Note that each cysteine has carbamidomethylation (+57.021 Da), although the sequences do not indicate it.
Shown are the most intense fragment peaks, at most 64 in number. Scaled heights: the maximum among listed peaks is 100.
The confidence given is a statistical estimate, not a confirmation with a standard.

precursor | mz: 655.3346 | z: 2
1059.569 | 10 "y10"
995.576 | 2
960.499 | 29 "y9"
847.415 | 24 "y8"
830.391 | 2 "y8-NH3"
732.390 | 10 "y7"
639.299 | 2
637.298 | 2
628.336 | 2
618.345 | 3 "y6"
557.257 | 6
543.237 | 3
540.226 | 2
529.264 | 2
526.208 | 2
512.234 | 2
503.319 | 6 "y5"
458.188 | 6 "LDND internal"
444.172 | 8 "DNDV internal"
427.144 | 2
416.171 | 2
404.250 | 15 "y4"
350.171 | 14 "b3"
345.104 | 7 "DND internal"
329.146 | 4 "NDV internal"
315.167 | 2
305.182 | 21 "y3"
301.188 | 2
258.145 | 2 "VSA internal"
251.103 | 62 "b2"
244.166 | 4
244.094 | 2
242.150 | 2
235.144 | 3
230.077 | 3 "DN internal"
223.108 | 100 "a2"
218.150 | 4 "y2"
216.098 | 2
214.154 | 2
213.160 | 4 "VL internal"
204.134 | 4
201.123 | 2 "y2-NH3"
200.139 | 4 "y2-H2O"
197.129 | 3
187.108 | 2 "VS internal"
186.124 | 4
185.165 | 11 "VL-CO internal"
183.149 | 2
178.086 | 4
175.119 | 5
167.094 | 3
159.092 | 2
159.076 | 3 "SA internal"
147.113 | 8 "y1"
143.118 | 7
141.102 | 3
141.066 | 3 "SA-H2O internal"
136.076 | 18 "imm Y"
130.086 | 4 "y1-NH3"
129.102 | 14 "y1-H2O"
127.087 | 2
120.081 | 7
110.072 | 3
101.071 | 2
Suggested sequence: SYVLDNDVVSAK
Certainty: secure, 99%
Elemental formula: C57H92N14O21; Mass error: -1.1 ppm; Share of listed intensity explained: 80%; Backbone bonds with an ion: 10 of 11; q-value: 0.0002; Protein's organism: Equus caballus; Neutral mass: 1308.655 Da; Residues whose order the peaks leave open: S1-Y2

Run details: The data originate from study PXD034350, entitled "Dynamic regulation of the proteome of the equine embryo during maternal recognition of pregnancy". The sample material stems from Equus caballus. Sample conditions: material: embryo (conceptus). The protein sample was treated with trypsin for digestion. The instrument in this experiment was Q Exactive HF; ions were fragmented by HCD.